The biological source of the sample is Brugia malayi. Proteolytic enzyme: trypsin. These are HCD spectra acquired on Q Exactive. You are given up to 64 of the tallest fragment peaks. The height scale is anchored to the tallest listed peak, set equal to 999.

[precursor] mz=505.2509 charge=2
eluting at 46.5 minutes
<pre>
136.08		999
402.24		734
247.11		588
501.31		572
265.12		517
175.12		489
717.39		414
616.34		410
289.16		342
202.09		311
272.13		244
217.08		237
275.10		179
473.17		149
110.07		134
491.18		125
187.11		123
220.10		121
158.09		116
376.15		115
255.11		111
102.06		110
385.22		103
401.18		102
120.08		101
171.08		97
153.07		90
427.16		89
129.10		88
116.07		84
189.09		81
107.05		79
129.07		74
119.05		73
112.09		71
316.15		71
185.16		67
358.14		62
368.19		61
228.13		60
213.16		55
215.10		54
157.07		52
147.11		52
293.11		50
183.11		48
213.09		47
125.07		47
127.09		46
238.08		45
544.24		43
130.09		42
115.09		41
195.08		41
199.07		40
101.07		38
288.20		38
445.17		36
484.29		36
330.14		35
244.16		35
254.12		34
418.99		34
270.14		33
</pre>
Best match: EYTDVLNR 99%
Modified residues: none | Molecular formula: C43H68N12O16 | Calculated mass: 1008.4876 Da | Error: -0.4 ppm | Matched intensity: 67% | Cleavages seen: 6 of 7 | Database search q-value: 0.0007 | Protein match: Vinculin (Bma-deb-1, A0A0K0JS71) | Residues: 595-602 | Observed mass: 1008.487 Da | Order not fixed by the main ion series: E1-Y2
Peak identities:
<pre>
136.08		999 (imm Y)
402.24		734 (y3)
247.11		588 (unassigned)
501.31		572 (y4)
265.12		517 (a2)
175.12		489 (y1)
717.39		414 (y6)
616.34		410 (y5)
289.16		342 (y2)
202.09		311 (unassigned)
272.13		244 (y2-17)
217.08		237 (TD internal)
275.10		179 (b2-18)
473.17		149 (unassigned)
110.07		134 (unassigned)
491.18		125 (b4-18)
187.11		123 (DV-28 internal)
220.10		121 (unassigned)
158.09		116 (y1-17)
376.15		115 (b3-18)
255.11		111 (unassigned)
102.06		110 (a1)
385.22		103 (y3-17)
401.18		102 (unassigned)
120.08		101 (unassigned)
171.08		97 (unassigned)
153.07		90 (unassigned)
427.16		89 (unassigned)
129.10		88 (unassigned)
116.07		84 (unassigned)
189.09		81 (TD-28 internal)
107.05		79 (unassigned)
129.07		74 (unassigned)
119.05		73 (unassigned)
112.09		71 (imm R-17)
316.15		71 (TDV internal)
185.16		67 (VL-28 internal)
358.14		62 (unassigned)
368.19		61 (unassigned)
228.13		60 (LN internal)
213.16		55 (VL internal)
215.10		54 (DV internal)
157.07		52 (unassigned)
147.11		52 (unassigned)
293.11		50 (b2)
183.11		48 (unassigned)
213.09		47 (unassigned)
125.07		47 (unassigned)
127.09		46 (unassigned)
238.08		45 (unassigned)
544.24		43 (unassigned)
130.09		42 (unassigned)
115.09		41 (unassigned)
195.08		41 (unassigned)
199.07		40 (TD-18 internal)
101.07		38 (unassigned)
288.20		38 (unassigned)
445.17		36 (unassigned)
484.29		36 (y4-17)
330.14		35 (unassigned)
244.16		35 (unassigned)
254.12		34 (unassigned)
418.99		34 (unassigned)
270.14		33 (unassigned)
</pre>